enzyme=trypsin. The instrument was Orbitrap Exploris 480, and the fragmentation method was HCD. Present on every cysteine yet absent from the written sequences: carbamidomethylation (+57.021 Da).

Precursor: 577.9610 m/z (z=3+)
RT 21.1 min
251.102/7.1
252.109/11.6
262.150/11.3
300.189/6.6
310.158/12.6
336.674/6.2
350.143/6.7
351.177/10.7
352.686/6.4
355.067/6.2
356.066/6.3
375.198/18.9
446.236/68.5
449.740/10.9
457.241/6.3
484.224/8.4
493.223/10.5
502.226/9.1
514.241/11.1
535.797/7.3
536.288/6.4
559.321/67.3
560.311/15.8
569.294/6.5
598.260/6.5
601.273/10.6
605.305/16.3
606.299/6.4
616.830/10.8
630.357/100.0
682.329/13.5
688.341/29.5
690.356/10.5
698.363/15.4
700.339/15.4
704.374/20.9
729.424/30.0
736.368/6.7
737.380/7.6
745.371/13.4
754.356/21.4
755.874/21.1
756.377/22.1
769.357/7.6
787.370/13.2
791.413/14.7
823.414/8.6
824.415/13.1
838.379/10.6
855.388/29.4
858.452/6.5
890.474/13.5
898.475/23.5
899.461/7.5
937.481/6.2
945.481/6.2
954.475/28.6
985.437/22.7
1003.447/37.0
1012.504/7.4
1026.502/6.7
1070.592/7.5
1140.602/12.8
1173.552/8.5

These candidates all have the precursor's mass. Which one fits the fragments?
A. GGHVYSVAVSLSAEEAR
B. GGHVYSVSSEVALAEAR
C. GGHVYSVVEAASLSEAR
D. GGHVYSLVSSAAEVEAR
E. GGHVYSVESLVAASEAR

B: GGHVYSVSSEVALAEAR.

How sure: confident
Labelled peaks: 630.357 y6, 446.236 y4, 559.321 y5, 1003.447 b10, 729.424 y7, 985.437 b10-H2O, 375.198 y3, 700.339 b7, 682.329 b7-H2O, 787.370 b8, 252.109 b3, 514.241 b5, 351.177 b4, 601.273 b6, 493.223 b10-H2O²⁺, 502.226 b10²⁺, 1173.552 b12, 769.357 b8-H2O, 251.102 int YS